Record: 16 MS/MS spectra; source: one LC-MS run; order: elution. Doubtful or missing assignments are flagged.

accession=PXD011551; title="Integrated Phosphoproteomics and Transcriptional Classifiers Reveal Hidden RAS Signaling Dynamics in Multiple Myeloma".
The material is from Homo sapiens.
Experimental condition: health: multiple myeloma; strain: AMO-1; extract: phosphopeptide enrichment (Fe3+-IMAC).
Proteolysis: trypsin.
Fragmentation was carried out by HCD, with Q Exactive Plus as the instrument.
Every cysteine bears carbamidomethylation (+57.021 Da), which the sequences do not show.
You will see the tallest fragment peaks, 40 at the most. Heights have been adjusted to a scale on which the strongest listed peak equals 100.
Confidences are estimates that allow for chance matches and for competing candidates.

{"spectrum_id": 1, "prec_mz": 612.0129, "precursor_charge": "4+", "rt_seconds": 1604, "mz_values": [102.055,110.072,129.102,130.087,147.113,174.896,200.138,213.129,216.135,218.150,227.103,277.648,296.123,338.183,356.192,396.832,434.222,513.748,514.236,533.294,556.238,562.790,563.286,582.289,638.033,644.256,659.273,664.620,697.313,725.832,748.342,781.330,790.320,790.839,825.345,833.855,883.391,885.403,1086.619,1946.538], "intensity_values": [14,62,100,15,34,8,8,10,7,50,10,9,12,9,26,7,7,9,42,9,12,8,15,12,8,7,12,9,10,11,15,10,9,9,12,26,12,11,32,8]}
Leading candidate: KSAS(+79.97)PEVSEGHENQHGQESEAK (probable, 95%)
Calculated monoisotopic mass: 2444.0241 Da; Matched intensity: 66%; Bonds covered: 10 of 21; Protein match: Ribonuclease H1 (RNASEH1, O60930); Residues: 73-94; Neutral mass: 2444.022 Da; Order taken from the database: K1-S2, A3-S4, P5-E6, S8-G10, H11-Q14, G16-E18, S19-E20
Explained peaks:
102.055 → imm E
110.072 → imm H
129.102 → y1-H2O
130.087 → y1-NH3
147.113 → y1
200.138 → y2-H2O
216.135 → b2
218.150 → y2
227.103 → int PE
356.192 → b4-H3PO4
434.222 → y4
556.238 → y15^3
582.289 → b6-H3PO4
664.620 → y18^3
697.313 → y12^2
748.342 → y7
781.330 → y14-H2O^2
825.345 → y15-NH3^2
833.855 → y15^2
883.391 → y16^2
885.403 → y8

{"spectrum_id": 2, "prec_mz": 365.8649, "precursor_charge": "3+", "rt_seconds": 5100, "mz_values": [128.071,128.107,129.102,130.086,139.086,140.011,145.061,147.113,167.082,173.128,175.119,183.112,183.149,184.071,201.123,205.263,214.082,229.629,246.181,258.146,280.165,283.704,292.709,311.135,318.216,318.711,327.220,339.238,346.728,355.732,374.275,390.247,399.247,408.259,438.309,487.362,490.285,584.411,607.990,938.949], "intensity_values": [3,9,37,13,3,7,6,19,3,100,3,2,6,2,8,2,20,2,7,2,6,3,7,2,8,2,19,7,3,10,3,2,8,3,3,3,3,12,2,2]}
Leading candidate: SLSGS(+79.97)PLKVK (confident, 99%)
Calculated monoisotopic mass: 1094.5737 Da; Matched intensity: 74%; Bonds covered: 6 of 9; Protein match: Tyrosine-protein kinase BAZ1B (BAZ1B, Q9UIG0); Residues: 345-354; Neutral mass: 1094.573 Da; Order taken from the database: S1-L2, S3-S5
Explained peaks:
129.102 → y1-H2O
130.086 → y1-NH3
145.061 → int SG
147.113 → y1
173.128 → a2
183.112 → b2-H2O
201.123 → b2
246.181 → y2
258.146 → int LSG
292.709 → y5^2
327.220 → y6-H3PO4^2
339.238 → int PLK
355.732 → y7-H3PO4^2
374.275 → y3
399.247 → y8-H3PO4^2
438.309 → int PLKV
487.362 → y4
584.411 → y5

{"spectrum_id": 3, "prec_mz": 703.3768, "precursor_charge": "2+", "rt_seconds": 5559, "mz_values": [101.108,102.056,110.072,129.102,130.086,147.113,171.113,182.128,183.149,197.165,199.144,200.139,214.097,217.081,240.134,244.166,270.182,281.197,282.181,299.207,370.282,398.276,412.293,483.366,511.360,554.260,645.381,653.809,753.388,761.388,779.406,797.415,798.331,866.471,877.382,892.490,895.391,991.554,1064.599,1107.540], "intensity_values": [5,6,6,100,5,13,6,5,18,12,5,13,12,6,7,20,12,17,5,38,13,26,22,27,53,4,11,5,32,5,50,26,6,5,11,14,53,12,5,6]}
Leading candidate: KAVVLPGGTATS(+79.97)PK (possible, 40%) / KAVVLPGGT(+79.97)ATSPK (unlikely, 35%) / KAVVLPGGTAT(+79.97)SPK (unlikely, 25%)
These differ only in where the modification sits.
Protein match: Zinc finger protein 687 (ZNF687, Q8N1G0); Residues: 422-435; Neutral mass: 1404.739 Da
Explained peaks (best match):
101.108 → a1
129.102 → y1-H2O
130.086 → y1-NH3
147.113 → y1
171.113 → int AV
182.128 → b2-H2O
199.144 → int VV
200.139 → b2
244.166 → y2
270.182 → int AVV
281.197 → b3-H2O
282.181 → b3-NH3
299.207 → b3
370.282 → a4
398.276 → b4
483.366 → a5
511.360 → b5
797.415 → y9-H3PO4
877.382 → y9-H2O
895.391 → y9
1107.540 → y11

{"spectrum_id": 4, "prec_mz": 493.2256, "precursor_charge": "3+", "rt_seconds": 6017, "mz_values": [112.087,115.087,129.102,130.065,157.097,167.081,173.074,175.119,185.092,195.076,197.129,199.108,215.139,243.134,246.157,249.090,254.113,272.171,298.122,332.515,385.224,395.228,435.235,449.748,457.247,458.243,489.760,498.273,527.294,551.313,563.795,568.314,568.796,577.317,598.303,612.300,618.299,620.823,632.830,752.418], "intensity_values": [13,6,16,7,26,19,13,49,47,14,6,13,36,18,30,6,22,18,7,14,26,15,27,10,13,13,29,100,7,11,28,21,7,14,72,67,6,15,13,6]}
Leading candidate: SPS(+79.97)MPENLNRPR (probable, 90%) / S(+79.97)PSMPENLNRPR (unlikely, 5%)
These differ only in where the modification sits.
Calculated monoisotopic mass: 1476.6545 Da; Matched intensity: 53%; Bonds covered: 7 of 11; Protein match: M-phase inducer phosphatase 3 (CDC25C, P30307); Residues: 214-225; Neutral mass: 1476.655 Da; Order taken from the database: S1-P2, N7-R10
Explained peaks (best match):
112.087 → imm R-NH3
157.097 → a2
167.081 → b2-H2O
175.119 → y1
185.092 → b2
254.113 → b3-H3PO4
272.171 → y2
385.224 → y6^2
449.748 → y7^2
489.760 → y8-NH3^2
498.273 → y8^2
563.795 → y9^2
598.303 → y10-H3PO4^2
752.418 → y6-NH3

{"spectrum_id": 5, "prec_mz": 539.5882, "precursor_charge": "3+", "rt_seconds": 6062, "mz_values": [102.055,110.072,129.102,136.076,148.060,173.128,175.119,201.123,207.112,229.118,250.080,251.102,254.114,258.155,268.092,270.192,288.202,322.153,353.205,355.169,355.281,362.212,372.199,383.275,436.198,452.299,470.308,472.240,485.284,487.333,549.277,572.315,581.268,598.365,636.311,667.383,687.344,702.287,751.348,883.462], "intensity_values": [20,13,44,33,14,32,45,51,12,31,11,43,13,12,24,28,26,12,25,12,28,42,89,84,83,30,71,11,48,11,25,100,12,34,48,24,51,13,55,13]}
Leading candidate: RILSQS(+79.97)TDSLNM(+15.99)R (likely, 80%) / RILSQST(+79.97)DSLNM(+15.99)R (unlikely, 20%)
These differ only in where the modification sits.
Protein match: Rho guanine nucleotide exchange factor 2 (ARHGEF2, Q92974); Residues: 169-181; Neutral mass: 1615.743 Da
Explained peaks (best match):
173.128 → int LS-CO
175.119 → y1
201.123 → int LS
258.155 → y2-CH4SO
270.192 → b2
322.153 → y2
355.281 → a3
372.199 → y3-CH4SO
383.275 → b3
436.198 → y3
452.299 → b4-H2O
470.308 → b4
485.284 → y4-CH4SO
549.277 → y4
572.315 → y5-CH4SO
598.365 → b5
636.311 → y5
667.383 → b6-H3PO4
687.344 → y6-CH4SO
751.348 → y6
883.462 → b8-H3PO4

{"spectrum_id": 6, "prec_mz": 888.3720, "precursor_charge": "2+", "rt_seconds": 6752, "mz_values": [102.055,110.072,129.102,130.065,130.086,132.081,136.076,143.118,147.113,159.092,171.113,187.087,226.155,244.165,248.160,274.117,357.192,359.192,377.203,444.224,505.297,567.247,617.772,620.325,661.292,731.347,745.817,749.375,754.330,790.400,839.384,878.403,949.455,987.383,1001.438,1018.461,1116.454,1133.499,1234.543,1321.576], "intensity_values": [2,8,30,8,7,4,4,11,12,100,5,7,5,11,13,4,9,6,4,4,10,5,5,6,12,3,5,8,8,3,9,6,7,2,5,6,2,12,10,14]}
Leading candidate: GLWSTDS(+79.97)AEEDKETK (confident, 98%)
Calculated monoisotopic mass: 1774.7299 Da; Matched intensity: 81%; Bonds covered: 11 of 14; Protein match: M-phase phosphoprotein 8 (MPHOSPH8, Q99549); Residues: 397-411; Neutral mass: 1774.729 Da; Order taken from the database: G1-L2, T5-D6
Explained peaks:
102.055 → imm E
129.102 → y1-H2O
130.086 → y1-NH3
143.118 → a2
147.113 → y1
159.092 → imm W
171.113 → b2
248.160 → y2
274.117 → int WS
357.192 → b3
359.192 → y3-H2O
377.203 → y3
444.224 → b4
505.297 → y4
567.247 → y10-H3PO4^2
617.772 → y11-H3PO4^2
620.325 → y5
661.292 → y12-H3PO4^2
754.330 → y13-H3PO4^2
839.384 → precursor-H3PO4^2
878.403 → y7
949.455 → y8
1018.461 → y9-H3PO4
1116.454 → y9
1133.499 → y10-H3PO4
1234.543 → y11-H3PO4
1321.576 → y12-H3PO4

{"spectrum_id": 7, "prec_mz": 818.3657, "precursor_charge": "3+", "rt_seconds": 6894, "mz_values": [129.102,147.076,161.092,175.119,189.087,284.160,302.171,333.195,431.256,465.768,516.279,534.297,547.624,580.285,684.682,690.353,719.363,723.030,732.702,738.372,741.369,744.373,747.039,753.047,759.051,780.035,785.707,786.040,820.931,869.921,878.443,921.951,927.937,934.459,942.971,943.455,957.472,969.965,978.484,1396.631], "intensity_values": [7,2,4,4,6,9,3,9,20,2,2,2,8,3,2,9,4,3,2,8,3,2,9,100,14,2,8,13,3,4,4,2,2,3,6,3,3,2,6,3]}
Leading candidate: TSLAEDSCLGRHS(+79.97)PVPRPAS(+79.97)R (likely, 75%) / TSLAEDS(+79.97)CLGRHSPVPRPAS(+79.97)R (unlikely, 15%)
These differ only in where the modification sits.
Protein match: Nuclear factor of activated T-cells, cytoplasmic 2 (NFATC2, Q13469); Residues: 224-244; Neutral mass: 2452.075 Da
Explained peaks (best match):
161.092 → a2
175.119 → y1
189.087 → b2
284.160 → b3-H2O
302.171 → b3
333.195 → y6-H3PO4^2
431.256 → y8-H3PO4^2
785.707 → precursor-H3PO4^3
786.040 → precursor-H3PO4^3 M+1
869.921 → y15-H3PO4^2
1396.631 → b13-H3PO4

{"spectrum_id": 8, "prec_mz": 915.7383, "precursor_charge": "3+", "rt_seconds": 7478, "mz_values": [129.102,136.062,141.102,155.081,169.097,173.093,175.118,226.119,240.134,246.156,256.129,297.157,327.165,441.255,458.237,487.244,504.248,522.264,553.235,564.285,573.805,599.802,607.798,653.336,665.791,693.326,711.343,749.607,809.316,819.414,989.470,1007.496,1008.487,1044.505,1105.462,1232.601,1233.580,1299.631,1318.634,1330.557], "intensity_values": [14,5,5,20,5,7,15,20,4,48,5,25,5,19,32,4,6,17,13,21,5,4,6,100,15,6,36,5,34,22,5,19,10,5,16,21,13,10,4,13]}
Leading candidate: VRGGAPDPS(+79.97)PGATATPGAPAQPSS(+79.97)PDAR (likely, 75%) / VRGGAPDPS(+79.97)PGATATPGAPAQPS(+79.97)SPDAR (unlikely, 15%)
These differ only in where the modification sits.
Protein match: Zinc finger and BTB domain-containing protein 7A (ZBTB7A, O95365); Residues: 503-530; Neutral mass: 2744.193 Da
Explained peaks (best match):
141.102 → int AP-CO
155.081 → int PG
169.097 → int AP
173.093 → int AT
175.118 → y1
226.119 → int QP
240.134 → int APA
246.156 → y2
256.129 → int TPG
297.157 → int PAQ
327.165 → int PGAT
441.255 → b5
458.237 → y4
487.244 → b11-H3PO4^2
504.248 → y10-H3PO4^2
522.264 → int PGAPAQ
553.235 → y10^2
653.336 → b7
665.791 → y13^2
711.343 → y7-H3PO4
809.316 → y7
819.414 → b9-H3PO4
1007.496 → y10-H3PO4
1105.462 → y10
1232.601 → y13-H3PO4

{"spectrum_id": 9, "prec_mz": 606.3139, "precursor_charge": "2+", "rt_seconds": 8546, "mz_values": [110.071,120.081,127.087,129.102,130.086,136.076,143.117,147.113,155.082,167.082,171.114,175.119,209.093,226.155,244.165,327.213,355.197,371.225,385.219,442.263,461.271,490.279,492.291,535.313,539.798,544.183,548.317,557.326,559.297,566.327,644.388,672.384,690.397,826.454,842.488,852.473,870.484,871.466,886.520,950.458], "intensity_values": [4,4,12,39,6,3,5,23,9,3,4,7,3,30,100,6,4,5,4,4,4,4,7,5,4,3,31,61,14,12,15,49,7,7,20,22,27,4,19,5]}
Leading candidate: GLRYS(+79.97)LPTPK (likely, 80%) / GLRYSLPT(+79.97)PK (unlikely, 20%)
These differ only in where the modification sits.
Protein match: RNA-binding protein NOB1 (NOB1, Q9ULX3); Residues: 321-330; Neutral mass: 1210.613 Da
Explained peaks (best match):
129.102 → y1-H2O
130.086 → y1-NH3
136.076 → imm Y
143.117 → a2
147.113 → y1
171.114 → b2
226.155 → y2-H2O
244.165 → y2
327.213 → b3
385.219 → b7-H3PO4^2
442.263 → y4
490.279 → b4
557.326 → precursor-H3PO4^2
559.297 → b5-H3PO4
672.384 → b6-H3PO4
870.484 → b8-H3PO4
950.458 → b8-H2O

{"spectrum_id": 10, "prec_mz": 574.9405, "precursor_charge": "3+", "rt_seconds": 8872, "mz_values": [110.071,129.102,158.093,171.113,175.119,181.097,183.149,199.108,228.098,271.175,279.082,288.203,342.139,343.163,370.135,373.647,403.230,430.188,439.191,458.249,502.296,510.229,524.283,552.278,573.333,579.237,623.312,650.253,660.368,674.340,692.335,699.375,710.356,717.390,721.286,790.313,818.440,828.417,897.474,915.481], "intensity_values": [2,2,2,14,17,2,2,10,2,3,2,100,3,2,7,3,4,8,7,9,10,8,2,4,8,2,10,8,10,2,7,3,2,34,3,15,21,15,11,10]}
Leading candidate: LPSGS(+79.97)GAASPTGSAVDIR (possible, 50%) / LPS(+79.97)GSGAASPTGSAVDIR (possible, 45%)
These differ only in where the modification sits.
Protein match: Neuroblast differentiation-associated protein AHNAK (AHNAK, Q09666); Residues: 208-225; Neutral mass: 1721.800 Da
Explained peaks (best match):
158.093 → y1-NH3
171.113 → int AV
175.119 → y1
181.097 → int PT-H2O
183.149 → a2
199.108 → int PT
271.175 → y2-NH3
288.203 → y2
343.163 → int SPTG
403.230 → y3
458.249 → y9^2
502.296 → y4
552.278 → b7-H3PO4
573.333 → y5
623.312 → b8-H3PO4
650.253 → b7
660.368 → y6
699.375 → y7-H2O
710.356 → b9-H3PO4
717.390 → y7
721.286 → b8
790.313 → b9-H2O
818.440 → y8
897.474 → y9-H2O
915.481 → y9

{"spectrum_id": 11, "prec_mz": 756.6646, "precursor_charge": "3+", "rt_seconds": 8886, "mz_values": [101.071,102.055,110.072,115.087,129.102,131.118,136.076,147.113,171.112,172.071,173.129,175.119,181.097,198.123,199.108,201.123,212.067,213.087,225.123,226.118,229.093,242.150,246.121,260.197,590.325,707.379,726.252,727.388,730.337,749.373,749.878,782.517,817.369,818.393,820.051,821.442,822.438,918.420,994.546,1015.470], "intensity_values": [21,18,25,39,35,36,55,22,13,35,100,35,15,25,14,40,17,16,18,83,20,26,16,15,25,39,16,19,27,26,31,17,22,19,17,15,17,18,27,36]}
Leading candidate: SLSNSNPDISGT(+79.97)PTSPDDEVR (possible, 40%) / SLSNSNPDIS(+79.97)GTPTSPDDEVR (unlikely, 20%) / SLSNS(+79.97)NPDISGTPTSPDDEVR (unlikely, 15%) / SLS(+79.97)NSNPDISGTPTSPDDEVR (unlikely, 10%)
These differ only in where the modification sits.
Protein match: Dedicator of cytokinesis protein 7 (DOCK7, Q96N67); Residues: 896-916; Neutral mass: 2266.972 Da
Explained peaks (best match):
102.055 → imm E
173.129 → a2
175.119 → y1
201.123 → b2
730.337 → y6
817.369 → y7
918.420 → y8
1015.470 → b10

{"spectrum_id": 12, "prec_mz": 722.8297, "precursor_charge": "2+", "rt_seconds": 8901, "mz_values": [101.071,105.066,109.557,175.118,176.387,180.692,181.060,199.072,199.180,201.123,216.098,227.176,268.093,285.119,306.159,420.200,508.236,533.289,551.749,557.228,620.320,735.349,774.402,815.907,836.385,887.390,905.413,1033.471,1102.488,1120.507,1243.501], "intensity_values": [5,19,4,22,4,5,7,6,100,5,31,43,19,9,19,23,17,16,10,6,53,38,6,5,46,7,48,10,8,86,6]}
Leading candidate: ILSQS(+79.97)TDSLNMR (probable, 95%)
Calculated monoisotopic mass: 1443.6429 Da; Matched intensity: 81%; Bonds covered: 8 of 11; Protein match: Rho guanine nucleotide exchange factor 2 (ARHGEF2, Q92974); Residues: 170-181; Neutral mass: 1443.645 Da; Order taken from the database: S3-S5
Explained peaks:
101.071 → imm Q
175.118 → y1
199.180 → a2
201.123 → int LS
216.098 → int SQ
227.176 → b2
306.159 → y2
420.200 → y3
533.289 → y4
557.228 → y9-H2O^2
620.320 → y5
735.349 → y6
836.385 → y7
905.413 → y8-H3PO4
1033.471 → y9-H3PO4
1120.507 → y10-H3PO4

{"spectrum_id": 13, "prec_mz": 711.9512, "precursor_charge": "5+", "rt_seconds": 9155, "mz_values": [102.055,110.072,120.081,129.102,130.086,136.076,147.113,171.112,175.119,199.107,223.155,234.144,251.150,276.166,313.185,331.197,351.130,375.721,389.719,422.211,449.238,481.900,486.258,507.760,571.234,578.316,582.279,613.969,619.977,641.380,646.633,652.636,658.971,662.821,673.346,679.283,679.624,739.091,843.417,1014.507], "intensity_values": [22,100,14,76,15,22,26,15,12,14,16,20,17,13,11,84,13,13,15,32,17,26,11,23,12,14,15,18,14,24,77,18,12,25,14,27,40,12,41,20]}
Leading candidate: RGLLSNHTGSPRS(+79.97)PSTTYLHTPTPSEDAAIPSK (unlikely, 20%) / RGLLSNHTGS(+79.97)PRSPSTTYLHTPTPSEDAAIPSK (unlikely, 15%) / RGLLSNHTGSPRSPSTTYLHT(+79.97)PTPSEDAAIPSK (unlikely, 5%)
These differ only in where the modification sits.
Neutral mass: 3554.720 Da
Explained peaks (best match):
102.055 → imm E
110.072 → imm H
129.102 → y1-H2O
130.086 → y1-NH3
136.076 → imm Y
147.113 → y1
234.144 → y2
313.185 → y3-H2O
331.197 → y3
389.719 → b7^2
481.900 → b13^3
507.760 → y10^2
571.234 → int PSEDAA
641.380 → b6
1014.507 → y10

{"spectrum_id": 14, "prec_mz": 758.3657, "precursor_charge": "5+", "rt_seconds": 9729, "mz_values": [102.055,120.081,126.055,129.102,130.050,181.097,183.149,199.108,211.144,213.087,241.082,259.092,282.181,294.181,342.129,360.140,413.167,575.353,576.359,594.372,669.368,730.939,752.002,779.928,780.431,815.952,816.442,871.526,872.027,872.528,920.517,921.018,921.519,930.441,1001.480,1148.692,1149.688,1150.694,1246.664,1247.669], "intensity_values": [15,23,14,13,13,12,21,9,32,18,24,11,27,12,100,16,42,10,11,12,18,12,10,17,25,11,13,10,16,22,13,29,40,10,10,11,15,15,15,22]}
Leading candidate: AAIPPPVYEEQDRPRS(+79.97)PTGPSNSFLANM(+15.99)GGTVAHK (unlikely, 30%) / AAIPPPVYEEQDRPRSPTGPSNS(+79.97)FLANM(+15.99)GGTVAHK (unlikely, 10%) / AAIPPPVYEEQDRPRSPTGPS(+79.97)NSFLANM(+15.99)GGTVAHK (unlikely, 10%) / AAIPPPVY(+79.97)EEQDRPRSPTGPSNSFLANM(+15.99)GGTVAHK (unlikely, 5%)
These differ only in where the modification sits.
Neutral mass: 3786.792 Da
Explained peaks (best match):
102.055 → imm E
120.081 → imm F
129.102 → y1-H2O
669.368 → y7
930.441 → y9
1001.480 → y10

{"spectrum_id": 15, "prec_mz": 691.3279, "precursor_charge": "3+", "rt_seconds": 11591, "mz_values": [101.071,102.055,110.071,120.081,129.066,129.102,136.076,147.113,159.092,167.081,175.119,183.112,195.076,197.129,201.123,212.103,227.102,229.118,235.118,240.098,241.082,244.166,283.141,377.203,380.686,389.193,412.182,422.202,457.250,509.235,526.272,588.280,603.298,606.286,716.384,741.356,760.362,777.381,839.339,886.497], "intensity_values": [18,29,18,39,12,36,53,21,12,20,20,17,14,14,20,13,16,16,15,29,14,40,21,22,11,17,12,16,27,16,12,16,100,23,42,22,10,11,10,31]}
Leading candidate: (-17.03)-QQLS(+79.97)PSPGQEAGILPETEK (probable, 85%) / (-17.03)-QQLSPS(+79.97)PGQEAGILPETEK (unlikely, 10%)
These differ only in where the modification sits.
Calculated monoisotopic mass: 2070.9511 Da; Matched intensity: 47%; Bonds covered: 6 of 18; Protein match: Cytoplasmic polyadenylation element-binding protein 4 (CPEB4, Q17RY0); Residues: 94-112; Neutral mass: 2070.962 Da; Order taken from the database: Q1-Q2, L3-A11, G12-I13, P15-E16, T17-E18
Explained peaks (best match):
101.071 → imm Q
102.055 → imm E
129.102 → y1-H2O
147.113 → y1
212.103 → a2
240.098 → b2
283.141 → int PGQ
377.203 → y3
412.182 → int PGQE
422.202 → b4-H3PO4
603.298 → y5
606.286 → b6-H3PO4
716.384 → y6
760.362 → b8-H3PO4
886.497 → y8

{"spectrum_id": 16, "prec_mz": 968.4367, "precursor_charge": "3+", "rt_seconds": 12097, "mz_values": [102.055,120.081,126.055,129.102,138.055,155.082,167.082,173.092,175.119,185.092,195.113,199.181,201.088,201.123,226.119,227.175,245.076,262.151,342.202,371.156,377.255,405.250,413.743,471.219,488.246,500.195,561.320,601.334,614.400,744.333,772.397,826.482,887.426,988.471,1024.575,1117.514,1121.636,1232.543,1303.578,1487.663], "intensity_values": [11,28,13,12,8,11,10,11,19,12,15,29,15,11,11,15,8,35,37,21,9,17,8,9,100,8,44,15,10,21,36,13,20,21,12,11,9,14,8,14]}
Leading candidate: LLDLSDS(+79.97)TSVASFPSADETDGNLPESR (unlikely, 25%) / LLDLSDSTS(+79.97)VASFPSADETDGNLPESR (unlikely, 20%) / LLDLSDSTSVAS(+79.97)FPSADETDGNLPESR (unlikely, 20%) / LLDLS(+79.97)DSTSVASFPSADETDGNLPESR (unlikely, 20%)
These differ only in where the modification sits.
Protein match: Rho-associated protein kinase 1 (ROCK1, Q13464); Residues: 1094-1120; Neutral mass: 2902.288 Da
Explained peaks (best match):
102.055 → imm E
120.081 → imm F
167.082 → int PS-H2O
175.119 → y1
185.092 → int PS
199.181 → a2
201.123 → int LS
227.175 → b2
245.076 → int DE
262.151 → y2
342.202 → b3
371.156 → int PSAD
471.219 → y4-NH3
488.246 → y4
601.334 → y5
744.333 → y14^2
772.397 → y7
887.426 → y8
988.471 → y9
1117.514 → y10
1232.543 → y11
1303.578 → y12
1487.663 → y14